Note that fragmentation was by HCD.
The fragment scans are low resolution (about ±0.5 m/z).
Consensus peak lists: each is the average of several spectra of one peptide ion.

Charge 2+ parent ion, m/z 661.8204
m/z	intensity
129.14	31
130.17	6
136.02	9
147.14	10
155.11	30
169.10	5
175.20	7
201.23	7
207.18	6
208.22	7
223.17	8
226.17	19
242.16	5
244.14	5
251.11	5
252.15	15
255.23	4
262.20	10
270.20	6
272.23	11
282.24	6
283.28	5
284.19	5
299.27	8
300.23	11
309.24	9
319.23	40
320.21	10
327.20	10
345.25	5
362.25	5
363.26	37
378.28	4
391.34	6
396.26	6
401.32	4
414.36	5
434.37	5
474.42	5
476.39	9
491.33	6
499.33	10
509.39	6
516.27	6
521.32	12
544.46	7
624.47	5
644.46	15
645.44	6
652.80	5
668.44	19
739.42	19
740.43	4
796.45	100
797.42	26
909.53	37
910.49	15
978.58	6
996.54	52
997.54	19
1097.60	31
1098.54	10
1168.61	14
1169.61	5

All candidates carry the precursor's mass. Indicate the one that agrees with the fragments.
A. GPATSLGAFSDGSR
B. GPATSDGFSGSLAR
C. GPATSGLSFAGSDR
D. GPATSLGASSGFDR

Option A. Matched b and y ion counts: 16 for A, 9 for B, 12 for C and 12 for D.

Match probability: 0.99
Peaks accounted for: 796.45 is y(8) | 996.54 is y(10) | 319.23 is y(3) | 909.53 is y(9) | 1097.60 is y(11) | 155.11 is b(2) | 797.42 is y(8) isotope | 668.44 is y(6) | 997.54 is y(10) isotope | 739.42 is y(7) | 226.17 is b(3) | 910.49 is y(9) isotope | 1168.61 is y(12) | 521.32 is y(5) | 499.33 is a(6) | 327.20 is b(4) | 262.20 is y(2) | 1098.54 is y(11) isotope | 309.24 is b(4)-H2O | 299.27 is a(4) | 208.22 is b(3)-H2O | 175.20 is y(1) | 509.39 is b(6)-H2O | 396.26 is b(5)-H2O | 978.58 is y(10)-H2O | 434.37 is y(4) | 244.14 is y(2)-H2O | 1169.61 is y(12) isotope | 414.36 is b(5) | 740.43 is y(7) isotope